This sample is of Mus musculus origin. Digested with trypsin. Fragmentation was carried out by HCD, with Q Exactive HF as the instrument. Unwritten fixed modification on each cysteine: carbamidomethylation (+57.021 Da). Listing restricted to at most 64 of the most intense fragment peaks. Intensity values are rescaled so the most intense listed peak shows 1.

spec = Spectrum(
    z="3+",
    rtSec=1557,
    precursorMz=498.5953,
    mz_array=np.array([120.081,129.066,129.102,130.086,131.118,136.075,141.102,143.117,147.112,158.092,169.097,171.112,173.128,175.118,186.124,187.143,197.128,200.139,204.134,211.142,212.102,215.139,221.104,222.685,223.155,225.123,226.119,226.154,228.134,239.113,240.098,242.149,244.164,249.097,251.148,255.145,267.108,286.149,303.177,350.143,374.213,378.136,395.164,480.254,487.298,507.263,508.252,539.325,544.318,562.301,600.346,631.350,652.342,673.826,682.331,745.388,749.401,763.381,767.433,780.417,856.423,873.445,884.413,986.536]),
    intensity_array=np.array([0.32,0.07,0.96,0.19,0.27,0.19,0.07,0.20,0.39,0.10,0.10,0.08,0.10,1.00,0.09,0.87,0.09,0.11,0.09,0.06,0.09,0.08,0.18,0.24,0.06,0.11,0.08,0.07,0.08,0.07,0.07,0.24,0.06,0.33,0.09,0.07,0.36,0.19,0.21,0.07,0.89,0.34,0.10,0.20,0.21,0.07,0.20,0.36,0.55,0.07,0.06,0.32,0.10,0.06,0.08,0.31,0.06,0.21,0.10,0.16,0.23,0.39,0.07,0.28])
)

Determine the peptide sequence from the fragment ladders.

The 3+ precursor ion, m/z 498.5953, has neutral mass 1492.764 Da.

y ladder (C-terminus first), start = water + proton (19.018):
y1 175.118: +156.100 = R
y2 303.177: +128.059 = Q
y3 374.213: +71.036 = A
y4 487.298: +113.085 = L/I
y5 544.318: +57.020 = G
y6 631.350: +87.032 = S
y7 745.388: +114.038 = N
y8 873.445: +128.057 = Q
y9 986.536: +113.091 = L/I
From the last y ion up to MH+: 507.24 = an unresolved gap

b ions, from the N-terminus, starting at a proton (1.007):
b2 242.149: +241.142 = perhaps L/I + Q (order unknown)
b4 508.252: +266.103 = perhaps E + H (order unknown)

Result: (241.142 Da)(266.103 Da)LQNSGLAQR, incomplete where a mass is shown. Each L may be isoleucine.

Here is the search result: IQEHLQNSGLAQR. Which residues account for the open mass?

Gap 241.142 -> IQ (241.143)
Gap 266.103 -> EH (266.102)
Total: 1492.775 Da calculated, 1492.764 Da from the precursor.

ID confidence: confident, 99%
Annotation: 143.117 GL-CO internal; 158.092 y1-NH3; 171.112 GL internal; 175.118 y1; 223.155 HL-CO internal; 225.123 b2-NH3; 239.113 EH-CO internal; 242.149 b2; 249.097 EH-H2O internal; 251.148 HL internal; 267.108 EH internal; 286.149 y2-NH3; 303.177 y2; 374.213 y3; 395.164 QEH internal; 480.254 a4; 487.298 y4; 508.252 b4; 544.318 y5; 562.301 y10++; 631.350 y6; 682.331 y12-NH3++; 745.388 y7; 856.423 y8-NH3; 873.445 y8; 986.536 y9